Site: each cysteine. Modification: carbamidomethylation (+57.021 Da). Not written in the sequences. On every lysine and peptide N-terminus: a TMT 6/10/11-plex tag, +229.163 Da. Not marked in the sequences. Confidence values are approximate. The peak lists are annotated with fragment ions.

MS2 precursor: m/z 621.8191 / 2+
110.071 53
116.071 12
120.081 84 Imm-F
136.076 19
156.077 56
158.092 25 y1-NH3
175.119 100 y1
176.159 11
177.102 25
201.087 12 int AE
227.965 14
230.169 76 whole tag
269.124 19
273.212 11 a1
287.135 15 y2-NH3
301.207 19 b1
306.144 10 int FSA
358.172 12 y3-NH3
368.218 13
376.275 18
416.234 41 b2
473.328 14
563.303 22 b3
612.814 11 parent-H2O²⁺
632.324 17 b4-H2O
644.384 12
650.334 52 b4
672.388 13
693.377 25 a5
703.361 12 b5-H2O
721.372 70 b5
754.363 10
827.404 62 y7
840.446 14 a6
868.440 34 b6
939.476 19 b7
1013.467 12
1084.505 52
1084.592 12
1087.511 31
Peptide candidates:
#1 ADFSAFAER (very strong, 99%)
Mods: only the fixed ones; Chemical formula: C53[13C]4H84N13[15N]O17; Calculated monoisotopic mass: 1241.6243 Da; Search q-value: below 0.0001; From protein: Unextended protein (uex, A0A0B7P9G0); Position in protein: 534-542; Protein's organism: Drosophila melanogaster; Observed mass: 1241.624 Da; Residues whose order the peaks leave open: none

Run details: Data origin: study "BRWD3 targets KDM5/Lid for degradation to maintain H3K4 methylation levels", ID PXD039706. The biological source of the sample is Drosophila melanogaster. Protease for the digest: trypsin. Recorded with HCD fragmentation (instrument: Orbitrap Fusion).